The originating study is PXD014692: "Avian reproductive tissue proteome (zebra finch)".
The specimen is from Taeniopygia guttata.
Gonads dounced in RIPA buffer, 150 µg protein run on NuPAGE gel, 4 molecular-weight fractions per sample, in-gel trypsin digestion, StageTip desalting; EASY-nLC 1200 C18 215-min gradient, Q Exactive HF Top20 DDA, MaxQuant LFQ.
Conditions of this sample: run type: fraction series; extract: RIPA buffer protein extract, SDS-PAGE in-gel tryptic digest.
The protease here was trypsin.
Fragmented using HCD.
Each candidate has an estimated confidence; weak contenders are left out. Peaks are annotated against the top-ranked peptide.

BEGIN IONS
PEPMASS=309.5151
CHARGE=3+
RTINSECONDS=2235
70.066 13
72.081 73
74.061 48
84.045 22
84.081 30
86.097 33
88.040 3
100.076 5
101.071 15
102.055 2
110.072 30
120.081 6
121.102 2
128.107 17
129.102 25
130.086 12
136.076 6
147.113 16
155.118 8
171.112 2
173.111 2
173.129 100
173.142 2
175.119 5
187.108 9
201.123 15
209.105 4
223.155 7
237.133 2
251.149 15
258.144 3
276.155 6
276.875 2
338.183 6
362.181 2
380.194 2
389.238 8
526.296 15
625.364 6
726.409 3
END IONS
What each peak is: 72.08 (immonium V); 74.06 (y1++); 84.05 (immonium E-H2O); 84.08 (immonium K-NH3); 86.10 (immonium L/I); 102.06 (immonium E); 110.07 (immonium H); 129.10 (y1-H2O); 130.09 (y1-NH3); 147.11 (y1); 173.13 (a2); 201.12 (b2); 223.16 (internal HL-CO); 237.13 (internal VH); 251.15 (internal HL); 258.14 (y2-H2O); 276.16 (y2); 338.18 (internal TVH); 362.18 (internal HLE-H2O); 380.19 (internal HLE); 389.24 (y3); 526.30 (y4); 625.36 (y5); 726.41 (y6)
Sequence: TVTVHLEK, 99%
Modifications: none
Formula: C41H71N11O13
Calculated monoisotopic mass: 925.5233 Da
Cleavages seen: 6 of 7
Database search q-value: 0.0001
Species: Taeniopygia guttata